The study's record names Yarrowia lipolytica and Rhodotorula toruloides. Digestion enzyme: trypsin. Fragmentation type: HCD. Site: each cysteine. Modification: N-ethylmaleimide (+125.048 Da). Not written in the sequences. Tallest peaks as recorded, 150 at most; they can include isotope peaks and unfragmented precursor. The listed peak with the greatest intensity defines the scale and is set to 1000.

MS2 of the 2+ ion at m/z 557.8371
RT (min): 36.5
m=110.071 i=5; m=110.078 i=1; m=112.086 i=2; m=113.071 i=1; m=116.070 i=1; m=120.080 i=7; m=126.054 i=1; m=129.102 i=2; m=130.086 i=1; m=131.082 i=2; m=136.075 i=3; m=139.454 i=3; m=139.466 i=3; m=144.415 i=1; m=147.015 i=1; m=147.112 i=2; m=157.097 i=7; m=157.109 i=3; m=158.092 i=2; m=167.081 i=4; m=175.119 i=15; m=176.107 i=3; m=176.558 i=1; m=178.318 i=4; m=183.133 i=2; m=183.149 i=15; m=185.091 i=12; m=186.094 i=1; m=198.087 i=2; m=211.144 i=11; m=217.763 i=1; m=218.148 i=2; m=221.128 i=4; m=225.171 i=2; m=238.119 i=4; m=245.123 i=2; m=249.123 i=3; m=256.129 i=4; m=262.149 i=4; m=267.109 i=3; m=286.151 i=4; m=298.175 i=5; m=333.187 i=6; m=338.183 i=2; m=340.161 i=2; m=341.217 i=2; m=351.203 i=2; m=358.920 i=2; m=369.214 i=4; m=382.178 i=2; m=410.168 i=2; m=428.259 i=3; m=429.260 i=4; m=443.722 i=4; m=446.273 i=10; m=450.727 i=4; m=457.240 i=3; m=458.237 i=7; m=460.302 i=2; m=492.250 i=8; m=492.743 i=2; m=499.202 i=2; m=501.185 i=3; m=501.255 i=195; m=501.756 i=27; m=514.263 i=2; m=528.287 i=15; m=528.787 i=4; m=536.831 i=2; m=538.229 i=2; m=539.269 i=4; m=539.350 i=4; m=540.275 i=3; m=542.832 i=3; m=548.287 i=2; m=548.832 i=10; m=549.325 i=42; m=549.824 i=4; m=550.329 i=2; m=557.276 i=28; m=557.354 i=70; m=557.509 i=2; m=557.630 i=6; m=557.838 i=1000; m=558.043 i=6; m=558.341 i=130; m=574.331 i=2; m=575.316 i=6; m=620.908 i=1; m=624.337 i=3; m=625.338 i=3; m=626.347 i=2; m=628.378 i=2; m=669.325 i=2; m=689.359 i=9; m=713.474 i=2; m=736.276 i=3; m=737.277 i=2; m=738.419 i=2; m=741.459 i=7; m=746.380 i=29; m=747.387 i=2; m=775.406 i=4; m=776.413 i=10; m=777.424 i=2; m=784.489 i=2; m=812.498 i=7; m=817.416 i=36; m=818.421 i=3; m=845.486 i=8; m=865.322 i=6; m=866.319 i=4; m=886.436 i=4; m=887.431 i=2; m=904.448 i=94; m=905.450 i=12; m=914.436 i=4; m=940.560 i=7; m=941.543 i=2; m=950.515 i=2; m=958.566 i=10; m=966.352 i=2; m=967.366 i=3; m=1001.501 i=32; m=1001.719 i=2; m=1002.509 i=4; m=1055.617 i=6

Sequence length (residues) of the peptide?
10 residues.

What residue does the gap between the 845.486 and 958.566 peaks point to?
It works out to 113.080, which fits leucine or isoleucine (L/I) (residue mass 113.084).

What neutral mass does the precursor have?
Mass (neutral) 1113.660 Da, computed as (m/z − 1.00728) × 2.

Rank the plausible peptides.
RISAISLAQR (0.99)

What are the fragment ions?
112.09: immonium R-NH3, 157.11: y1-H2O, 158.09: y1-NH3, 175.12: y1, 286.15: y2-NH3, 428.26: b4, 548.83: precursor-H2O^2, 549.33: precursor-NH3^2, 549.82: precursor-NH3^2 isotope, 550.33: precursor-NH3^2 2nd isotope, 557.84: precursor^2, 558.34: precursor^2 isotope, 574.33: y5, 628.38: b6, 741.46: b7, 812.50: b8, 845.49: y8, 940.56: b9, 941.54: y9-NH3, 958.57: y9

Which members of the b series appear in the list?
b4, b6, b7, b8 and b9.

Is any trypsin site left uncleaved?
1, namely after R1.

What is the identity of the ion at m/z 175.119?
It is y1 at m/z 175.119: the last residue (R), charge 1+.

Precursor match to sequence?
The mass error is -2.0 ppm, as the calculated m/z is 557.8382.